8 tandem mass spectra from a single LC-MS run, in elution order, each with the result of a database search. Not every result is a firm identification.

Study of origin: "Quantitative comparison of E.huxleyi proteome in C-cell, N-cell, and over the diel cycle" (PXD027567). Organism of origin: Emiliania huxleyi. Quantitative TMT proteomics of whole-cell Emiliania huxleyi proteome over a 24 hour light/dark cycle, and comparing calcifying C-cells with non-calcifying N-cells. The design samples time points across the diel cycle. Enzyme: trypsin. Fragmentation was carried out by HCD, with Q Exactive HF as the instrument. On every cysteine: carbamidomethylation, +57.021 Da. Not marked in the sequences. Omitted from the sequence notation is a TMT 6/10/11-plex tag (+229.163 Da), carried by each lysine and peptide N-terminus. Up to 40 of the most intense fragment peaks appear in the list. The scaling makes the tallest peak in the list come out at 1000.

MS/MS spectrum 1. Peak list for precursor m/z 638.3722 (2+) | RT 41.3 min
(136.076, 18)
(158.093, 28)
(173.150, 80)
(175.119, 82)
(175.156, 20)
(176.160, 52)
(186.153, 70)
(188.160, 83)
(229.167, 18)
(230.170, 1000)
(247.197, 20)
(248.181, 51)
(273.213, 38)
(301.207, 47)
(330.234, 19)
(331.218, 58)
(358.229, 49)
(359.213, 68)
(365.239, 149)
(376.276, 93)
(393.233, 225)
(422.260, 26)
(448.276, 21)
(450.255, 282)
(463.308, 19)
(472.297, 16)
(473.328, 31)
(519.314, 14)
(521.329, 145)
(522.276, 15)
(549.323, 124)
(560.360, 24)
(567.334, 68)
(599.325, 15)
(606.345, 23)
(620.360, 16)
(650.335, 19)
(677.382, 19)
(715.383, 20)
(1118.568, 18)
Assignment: QLEDSPK as its M+1 isotope (0.95)
Chemical formula: C50[13C]8H97N11[15N]2O18 | Bond coverage: 4 of 6 | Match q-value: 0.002 | From protein: phosphoglycerate mutase (2,3-diphosphoglycerate-independent) (PGMI1, R1CCM8) | Residues: 371-377 | Protein's organism: Emiliania huxleyi
Peaks accounted for:
(136.076, 18) = unknown
(158.093, 28) = unknown
(173.150, 80) = unknown
(175.119, 82) = unknown
(175.156, 20) = unknown
(176.160, 52) = unknown
(186.153, 70) = unknown
(188.160, 83) = unknown
(229.167, 18) = unknown
(230.170, 1000) = tag ion
(247.197, 20) = unknown
(248.181, 51) = unknown
(273.213, 38) = unknown
(301.207, 47) = unknown
(330.234, 19) = a1
(331.218, 58) = unknown
(358.229, 49) = b1
(359.213, 68) = unknown
(365.239, 149) = unknown
(376.276, 93) = y1
(393.233, 225) = unknown
(422.260, 26) = unknown
(448.276, 21) = unknown
(450.255, 282) = y6-H2O++
(463.308, 19) = unknown
(472.297, 16) = unknown
(473.328, 31) = y2
(519.314, 14) = unknown
(521.329, 145) = unknown
(522.276, 15) = unknown
(549.323, 124) = unknown
(560.360, 24) = y3
(567.334, 68) = unknown
(599.325, 15) = unknown
(606.345, 23) = unknown
(620.360, 16) = unknown
(650.335, 19) = unknown
(677.382, 19) = unknown
(715.383, 20) = b4
(1118.568, 18) = unknown

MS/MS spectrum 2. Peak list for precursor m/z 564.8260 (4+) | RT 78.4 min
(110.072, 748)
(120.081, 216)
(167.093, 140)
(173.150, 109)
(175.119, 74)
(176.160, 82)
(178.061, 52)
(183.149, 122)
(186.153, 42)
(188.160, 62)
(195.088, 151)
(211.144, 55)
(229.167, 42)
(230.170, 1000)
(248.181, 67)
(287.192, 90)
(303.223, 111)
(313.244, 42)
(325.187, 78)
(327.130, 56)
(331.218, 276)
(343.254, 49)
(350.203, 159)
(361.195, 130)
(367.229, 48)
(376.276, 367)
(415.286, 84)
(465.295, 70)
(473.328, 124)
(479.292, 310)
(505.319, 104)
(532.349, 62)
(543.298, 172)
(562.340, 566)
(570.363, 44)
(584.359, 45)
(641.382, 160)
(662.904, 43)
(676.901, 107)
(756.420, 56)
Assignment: TPDGKPINAFGHGEK as its M+1 isotope (0.99)
Chemical formula: C93[13C]12H166N23[15N]3O28 | Bond coverage: 11 of 14 | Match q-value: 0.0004
Peaks accounted for:
(110.072, 748) = H immonium
(120.081, 216) = F immonium
(167.093, 140) = internal-GH-CO
(173.150, 109) = unknown
(175.119, 74) = unknown
(176.160, 82) = unknown
(178.061, 52) = unknown
(183.149, 122) = internal-PI-CO
(186.153, 42) = unknown
(188.160, 62) = unknown
(195.088, 151) = internal-GH
(211.144, 55) = internal-PI
(229.167, 42) = unknown
(230.170, 1000) = tag ion
(248.181, 67) = unknown
(287.192, 90) = unknown
(303.223, 111) = a1
(313.244, 42) = unknown
(325.187, 78) = internal-PIN
(327.130, 56) = unknown
(331.218, 276) = b1
(343.254, 49) = unknown
(350.203, 159) = y4++
(361.195, 130) = unknown
(367.229, 48) = unknown
(376.276, 367) = y1
(415.286, 84) = internal-GK
(465.295, 70) = unknown
(473.328, 124) = unknown
(479.292, 310) = b5++
(505.319, 104) = y2
(532.349, 62) = unknown
(543.298, 172) = b3
(562.340, 566) = y3
(570.363, 44) = unknown
(584.359, 45) = b7++
(641.382, 160) = b8++
(662.904, 43) = unknown
(676.901, 107) = b9++
(756.420, 56) = y5

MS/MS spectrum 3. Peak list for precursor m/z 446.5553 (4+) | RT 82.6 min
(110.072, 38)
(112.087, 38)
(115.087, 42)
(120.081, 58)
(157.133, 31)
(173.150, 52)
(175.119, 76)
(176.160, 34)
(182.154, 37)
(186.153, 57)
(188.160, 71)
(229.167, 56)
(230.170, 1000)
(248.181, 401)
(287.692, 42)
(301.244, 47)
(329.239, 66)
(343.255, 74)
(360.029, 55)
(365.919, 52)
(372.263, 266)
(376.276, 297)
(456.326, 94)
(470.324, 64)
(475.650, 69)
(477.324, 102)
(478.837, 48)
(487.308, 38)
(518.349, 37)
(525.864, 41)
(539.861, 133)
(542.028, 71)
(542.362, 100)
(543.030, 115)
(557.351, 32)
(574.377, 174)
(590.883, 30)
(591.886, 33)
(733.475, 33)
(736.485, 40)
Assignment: VKGPVRLPTK as its M+1 isotope (0.99)
Chemical formula: C74[13C]12H151N18[15N]3O18 | Bond coverage: 7 of 9 | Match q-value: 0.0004
Peaks accounted for:
(110.072, 38) = unknown
(112.087, 38) = R-NH3 immonium
(115.087, 42) = unknown
(120.081, 58) = unknown
(157.133, 31) = unknown
(173.150, 52) = unknown
(175.119, 76) = unknown
(176.160, 34) = unknown
(182.154, 37) = unknown
(186.153, 57) = unknown
(188.160, 71) = unknown
(229.167, 56) = unknown
(230.170, 1000) = tag ion
(248.181, 401) = unknown
(287.692, 42) = y3++
(301.244, 47) = a1
(329.239, 66) = b1
(343.255, 74) = unknown
(360.029, 55) = unknown
(365.919, 52) = b6+++
(372.263, 266) = b3++
(376.276, 297) = y1
(456.326, 94) = unknown
(470.324, 64) = b5++
(475.650, 69) = unknown
(477.324, 102) = y2
(478.837, 48) = unknown
(487.308, 38) = unknown
(518.349, 37) = unknown
(525.864, 41) = unknown
(539.861, 133) = b6-NH3++
(542.028, 71) = unknown
(542.362, 100) = unknown
(543.030, 115) = unknown
(557.351, 32) = y3-NH3
(574.377, 174) = y3
(590.883, 30) = unknown
(591.886, 33) = unknown
(733.475, 33) = unknown
(736.485, 40) = unknown

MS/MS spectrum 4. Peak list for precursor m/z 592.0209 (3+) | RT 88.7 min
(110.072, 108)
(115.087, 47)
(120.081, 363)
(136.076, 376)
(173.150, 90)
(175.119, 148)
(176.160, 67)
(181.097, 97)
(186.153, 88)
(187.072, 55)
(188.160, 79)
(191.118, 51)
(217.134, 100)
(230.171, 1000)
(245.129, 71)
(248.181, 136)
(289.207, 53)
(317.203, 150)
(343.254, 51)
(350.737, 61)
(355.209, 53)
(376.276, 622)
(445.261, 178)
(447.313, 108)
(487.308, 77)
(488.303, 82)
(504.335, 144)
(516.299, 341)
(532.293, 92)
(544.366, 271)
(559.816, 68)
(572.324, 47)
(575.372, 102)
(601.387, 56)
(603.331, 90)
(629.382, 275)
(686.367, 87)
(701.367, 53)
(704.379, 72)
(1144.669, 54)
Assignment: SQALPFAERPAK as its M+1 isotope (0.99)
Chemical formula: C75[13C]8H135N19[15N]2O21 | Bond coverage: 8 of 11 | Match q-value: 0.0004
Peaks accounted for:
(110.072, 108) = unknown
(115.087, 47) = unknown
(120.081, 363) = F immonium
(136.076, 376) = unknown
(173.150, 90) = unknown
(175.119, 148) = unknown
(176.160, 67) = unknown
(181.097, 97) = unknown
(186.153, 88) = unknown
(187.072, 55) = unknown
(188.160, 79) = unknown
(191.118, 51) = unknown
(217.134, 100) = internal-PF-CO
(230.171, 1000) = tag ion
(245.129, 71) = internal-PF
(248.181, 136) = unknown
(289.207, 53) = a1
(317.203, 150) = b1
(343.254, 51) = unknown
(350.737, 61) = y4++
(355.209, 53) = unknown
(376.276, 622) = y1
(445.261, 178) = b2
(447.313, 108) = y2
(487.308, 77) = unknown
(488.303, 82) = a3
(504.335, 144) = unknown
(516.299, 341) = b3
(532.293, 92) = unknown
(544.366, 271) = y3
(559.816, 68) = unknown
(572.324, 47) = unknown
(575.372, 102) = unknown
(601.387, 56) = a4
(603.331, 90) = unknown
(629.382, 275) = b4
(686.367, 87) = unknown
(701.367, 53) = unknown
(704.379, 72) = unknown
(1144.669, 54) = y8

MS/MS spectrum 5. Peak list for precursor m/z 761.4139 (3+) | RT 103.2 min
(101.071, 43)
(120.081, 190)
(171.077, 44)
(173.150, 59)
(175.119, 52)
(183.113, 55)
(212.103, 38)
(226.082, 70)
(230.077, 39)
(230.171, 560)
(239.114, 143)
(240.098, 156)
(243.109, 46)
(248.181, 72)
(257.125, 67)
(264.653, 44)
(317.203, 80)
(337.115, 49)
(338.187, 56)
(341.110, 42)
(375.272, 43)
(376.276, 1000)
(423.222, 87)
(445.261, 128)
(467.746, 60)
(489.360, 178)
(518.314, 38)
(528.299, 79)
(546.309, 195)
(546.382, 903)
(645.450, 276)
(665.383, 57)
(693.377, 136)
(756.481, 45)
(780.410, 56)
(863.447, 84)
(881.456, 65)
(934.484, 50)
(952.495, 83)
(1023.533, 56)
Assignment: SQTFSTAADNQQQVGIK as its M+1 isotope (0.99)
Chemical formula: C92[13C]8H163N25[15N]2O33 | Bond coverage: 12 of 16 | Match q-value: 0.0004 | From protein: Heat shock protein 70 (EHUX00137_LOCUS36854, A0A7S3TEA1) | Residues: 21-37 | Protein's organism: Emiliania huxleyi
Peaks accounted for:
(101.071, 43) = Q immonium
(120.081, 190) = F immonium
(171.077, 44) = unknown
(173.150, 59) = unknown
(175.119, 52) = unknown
(183.113, 55) = unknown
(212.103, 38) = unknown
(226.082, 70) = unknown
(230.077, 39) = internal-DN
(230.171, 560) = tag ion
(239.114, 143) = unknown
(240.098, 156) = unknown
(243.109, 46) = internal-NQ
(248.181, 72) = unknown
(257.125, 67) = internal-QQ
(264.653, 44) = unknown
(317.203, 80) = b1
(337.115, 49) = unknown
(338.187, 56) = unknown
(341.110, 42) = unknown
(375.272, 43) = unknown
(376.276, 1000) = y1
(423.222, 87) = unknown
(445.261, 128) = b2
(467.746, 60) = unknown
(489.360, 178) = y2
(518.314, 38) = a3
(528.299, 79) = b3-H2O
(546.309, 195) = b3
(546.382, 903) = y3
(645.450, 276) = y4
(665.383, 57) = a4
(693.377, 136) = b4
(756.481, 45) = y5-NH3
(780.410, 56) = b5
(863.447, 84) = b6-H2O
(881.456, 65) = b6
(934.484, 50) = b7-H2O
(952.495, 83) = b7
(1023.533, 56) = b8

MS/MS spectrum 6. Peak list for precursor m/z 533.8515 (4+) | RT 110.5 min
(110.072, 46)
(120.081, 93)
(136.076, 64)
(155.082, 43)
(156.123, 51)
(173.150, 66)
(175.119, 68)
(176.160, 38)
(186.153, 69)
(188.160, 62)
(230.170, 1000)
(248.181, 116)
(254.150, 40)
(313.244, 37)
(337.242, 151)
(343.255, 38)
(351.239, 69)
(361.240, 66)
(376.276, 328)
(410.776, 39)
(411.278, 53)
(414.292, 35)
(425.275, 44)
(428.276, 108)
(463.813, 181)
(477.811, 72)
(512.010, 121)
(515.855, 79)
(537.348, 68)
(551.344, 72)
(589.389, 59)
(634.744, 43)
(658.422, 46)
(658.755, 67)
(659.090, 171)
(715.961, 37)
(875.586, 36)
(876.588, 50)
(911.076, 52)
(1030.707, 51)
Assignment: GGKPGVFPSLKK as its M+1 isotope (0.80); alternatively another sequence or form (0.20)
Peaks accounted for:
(110.072, 46) = unknown
(120.081, 93) = F immonium
(136.076, 64) = unknown
(155.082, 43) = unknown
(156.123, 51) = unknown
(173.150, 66) = unknown
(175.119, 68) = unknown
(176.160, 38) = unknown
(186.153, 69) = unknown
(188.160, 62) = unknown
(230.170, 1000) = tag ion
(248.181, 116) = unknown
(254.150, 40) = internal-PGV
(313.244, 37) = unknown
(337.242, 151) = unknown
(343.255, 38) = unknown
(351.239, 69) = b3++
(361.240, 66) = unknown
(376.276, 328) = y1
(410.776, 39) = unknown
(411.278, 53) = unknown
(414.292, 35) = unknown
(425.275, 44) = unknown
(428.276, 108) = b5++
(463.813, 181) = unknown
(477.811, 72) = b6++
(512.010, 121) = unknown
(515.855, 79) = y5++
(537.348, 68) = unknown
(551.344, 72) = b7++
(589.389, 59) = y6++
(634.744, 43) = unknown
(658.422, 46) = y8-H2O++
(658.755, 67) = unknown
(659.090, 171) = unknown
(715.961, 37) = y9++
(875.586, 36) = unknown
(876.588, 50) = unknown
(911.076, 52) = unknown
(1030.707, 51) = y5

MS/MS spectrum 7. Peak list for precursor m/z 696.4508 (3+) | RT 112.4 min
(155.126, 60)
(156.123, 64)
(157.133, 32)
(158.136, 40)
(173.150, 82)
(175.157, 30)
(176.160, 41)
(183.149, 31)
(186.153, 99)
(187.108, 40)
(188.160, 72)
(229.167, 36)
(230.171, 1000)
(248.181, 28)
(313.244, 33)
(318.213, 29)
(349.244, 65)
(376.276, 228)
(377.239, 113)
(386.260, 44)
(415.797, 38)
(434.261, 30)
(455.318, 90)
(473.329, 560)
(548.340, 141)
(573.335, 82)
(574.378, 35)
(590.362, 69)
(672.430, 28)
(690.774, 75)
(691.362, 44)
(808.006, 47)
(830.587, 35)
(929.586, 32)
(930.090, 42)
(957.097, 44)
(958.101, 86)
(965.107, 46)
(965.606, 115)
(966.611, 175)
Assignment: FGRP[+15.9949]LLGATVKPK (0.70); alternatively another sequence or form (0.30)
Peaks accounted for:
(155.126, 60) = unknown
(156.123, 64) = unknown
(157.133, 32) = unknown
(158.136, 40) = unknown
(173.150, 82) = unknown
(175.157, 30) = unknown
(176.160, 41) = unknown
(183.149, 31) = unknown
(186.153, 99) = unknown
(187.108, 40) = unknown
(188.160, 72) = unknown
(229.167, 36) = unknown
(230.171, 1000) = tag ion
(248.181, 28) = unknown
(313.244, 33) = unknown
(318.213, 29) = unknown
(349.244, 65) = a1
(376.276, 228) = y1
(377.239, 113) = b1
(386.260, 44) = unknown
(415.797, 38) = y3++
(434.261, 30) = b2
(455.318, 90) = y2-H2O
(473.329, 560) = y2
(548.340, 141) = unknown
(573.335, 82) = b3-NH3
(574.378, 35) = unknown
(590.362, 69) = b3
(672.430, 28) = unknown
(690.774, 75) = p-NH3+++
(691.362, 44) = unknown
(808.006, 47) = b11++
(830.587, 35) = y3
(929.586, 32) = b6
(930.090, 42) = unknown
(957.097, 44) = unknown
(958.101, 86) = unknown
(965.107, 46) = unknown
(965.606, 115) = unknown
(966.611, 175) = unknown

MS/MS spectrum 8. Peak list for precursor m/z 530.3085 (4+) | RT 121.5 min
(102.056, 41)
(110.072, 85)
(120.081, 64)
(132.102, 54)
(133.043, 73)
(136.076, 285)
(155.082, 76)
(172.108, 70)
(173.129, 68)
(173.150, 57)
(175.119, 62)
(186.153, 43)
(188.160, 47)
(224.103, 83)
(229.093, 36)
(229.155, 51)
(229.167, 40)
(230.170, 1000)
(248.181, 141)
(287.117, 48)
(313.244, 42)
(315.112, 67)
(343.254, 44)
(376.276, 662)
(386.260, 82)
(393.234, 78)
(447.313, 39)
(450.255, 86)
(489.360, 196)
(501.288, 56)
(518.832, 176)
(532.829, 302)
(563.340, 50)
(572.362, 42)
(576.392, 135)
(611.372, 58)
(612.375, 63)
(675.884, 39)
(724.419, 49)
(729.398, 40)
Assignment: YGLSGKPGCYSLK as its M+1 isotope (0.99)
Chemical formula: C88[13C]12H160N19[15N]3O25S | Bond coverage: 7 of 12 | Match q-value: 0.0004
Peaks accounted for:
(102.056, 41) = unknown
(110.072, 85) = unknown
(120.081, 64) = unknown
(132.102, 54) = unknown
(133.043, 73) = C(cam) immonium
(136.076, 285) = Y immonium
(155.082, 76) = unknown
(172.108, 70) = unknown
(173.129, 68) = unknown
(173.150, 57) = unknown
(175.119, 62) = unknown
(186.153, 43) = unknown
(188.160, 47) = unknown
(224.103, 83) = unknown
(229.093, 36) = unknown
(229.155, 51) = unknown
(229.167, 40) = unknown
(230.170, 1000) = tag ion
(248.181, 141) = unknown
(287.117, 48) = unknown
(313.244, 42) = unknown
(315.112, 67) = internal-PGC
(343.254, 44) = unknown
(376.276, 662) = y1
(386.260, 82) = unknown
(393.234, 78) = b1
(447.313, 39) = unknown
(450.255, 86) = b2
(489.360, 196) = y2
(501.288, 56) = unknown
(518.832, 176) = unknown
(532.829, 302) = b6++
(563.340, 50) = b3
(572.362, 42) = unknown
(576.392, 135) = y3
(611.372, 58) = unknown
(612.375, 63) = unknown
(675.884, 39) = unknown
(724.419, 49) = unknown
(729.398, 40) = unknown